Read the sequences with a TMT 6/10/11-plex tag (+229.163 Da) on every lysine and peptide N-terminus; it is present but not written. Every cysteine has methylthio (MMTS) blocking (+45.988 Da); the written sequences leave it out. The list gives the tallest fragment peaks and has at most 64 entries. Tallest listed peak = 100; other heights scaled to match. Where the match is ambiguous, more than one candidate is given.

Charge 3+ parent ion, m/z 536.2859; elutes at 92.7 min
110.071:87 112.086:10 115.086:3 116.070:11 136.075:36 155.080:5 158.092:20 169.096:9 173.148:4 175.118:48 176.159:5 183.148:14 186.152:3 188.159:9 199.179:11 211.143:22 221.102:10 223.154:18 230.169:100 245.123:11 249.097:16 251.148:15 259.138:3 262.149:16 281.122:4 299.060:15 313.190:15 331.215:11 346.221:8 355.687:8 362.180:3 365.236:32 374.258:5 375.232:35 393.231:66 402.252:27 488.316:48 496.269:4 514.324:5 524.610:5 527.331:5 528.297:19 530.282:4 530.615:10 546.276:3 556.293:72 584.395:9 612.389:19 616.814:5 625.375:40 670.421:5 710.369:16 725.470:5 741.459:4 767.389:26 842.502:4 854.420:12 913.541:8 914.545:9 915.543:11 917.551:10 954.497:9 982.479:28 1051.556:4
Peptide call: YYPGGSQHLISR 99%
PTMs: only the fixed ones
Share of listed intensity explained: 72%
Bonds covered: 11 of 11
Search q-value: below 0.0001
Residues the ladder does not order: none
Peaks accounted for:
- 230.169: whole tag
- 110.071: Imm-H
- 556.293: b(2)
- 393.231: b(1)
- 175.118: y(1)
- 488.316: y(4)
- 625.375: y(5)
- 136.075: Imm-Y
- 375.232: y(3)
- 365.236: a(1)
- 982.479: b(7)
- 767.389: b(5)
- 158.092: y(1)-NH3
- 528.297: a(2)
- 223.154: internal HL-CO
- 262.149: y(2)
- 710.369: b(4)
- 313.190: y(5)(2+)
- 251.148: internal HL
- 854.420: b(6)
- 245.123: y(2)-NH3
- 530.615: p-NH3(3+)
- 112.086: Imm-R-NH3
- 954.497: y(9)
- 616.814: b(9)(2+)
- 155.080: internal PG
- 530.282: p-H2O(3+)
- 1051.556: y(10)

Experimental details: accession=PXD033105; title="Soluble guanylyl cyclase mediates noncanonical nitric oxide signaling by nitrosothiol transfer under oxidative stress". Species listed for the study: Mus musculus and Rattus norvegicus. Proteolysis was carried out with trypsin. Instrument = Q Exactive HF.